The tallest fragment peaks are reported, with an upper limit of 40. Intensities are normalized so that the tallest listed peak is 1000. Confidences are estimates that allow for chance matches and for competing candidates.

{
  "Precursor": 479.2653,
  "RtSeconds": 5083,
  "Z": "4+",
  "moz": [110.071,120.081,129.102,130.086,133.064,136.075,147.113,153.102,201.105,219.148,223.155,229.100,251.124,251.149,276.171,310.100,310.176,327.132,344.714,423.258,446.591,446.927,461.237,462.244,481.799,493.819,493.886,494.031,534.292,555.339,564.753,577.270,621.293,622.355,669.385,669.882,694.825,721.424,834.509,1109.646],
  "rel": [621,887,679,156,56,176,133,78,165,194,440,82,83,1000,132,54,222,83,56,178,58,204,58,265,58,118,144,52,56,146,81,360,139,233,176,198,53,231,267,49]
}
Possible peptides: {"HLPNDPMFKLVAQLYK": "very high, 99%"}
Modifications: none; Chemical formula: C90H140N22O22S; Calculated monoisotopic mass: 1913.0233 Da; Bonds covered: 11 of 15; Source protein: Citrate synthase, mitochondrial (CS, O75390); Taxon: Homo sapiens; Precursor neutral mass: 1913.032 Da
Fragment annotation: 110.071 is Imm-H, 120.081 is Imm-F, 129.102 is y1-H2O, 130.086 is y1-NH3, 136.075 is Imm-Y, 147.113 is y1, 201.105 is int PM-CO, 223.155 is a2, 229.100 is int PM, 251.149 is b2, 276.171 is int FK, 310.176 is y2, 423.258 is y3, 446.591 is y11(3+), 462.244 is b4, 481.799 is y8(2+), 534.292 is y4-NH3, 555.339 is y9(2+), 577.270 is b5, 622.355 is y5, 669.385 is y11(2+), 669.882 is y11(2+)+i, 721.424 is y6, 834.509 is y7

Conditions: The sample was taken from Homo sapiens. Sample conditions: clinical group: acute myeloid leukemia; method: Q Exactive LC-MS/MS. The protease used was trypsin. Fragmented by HCD.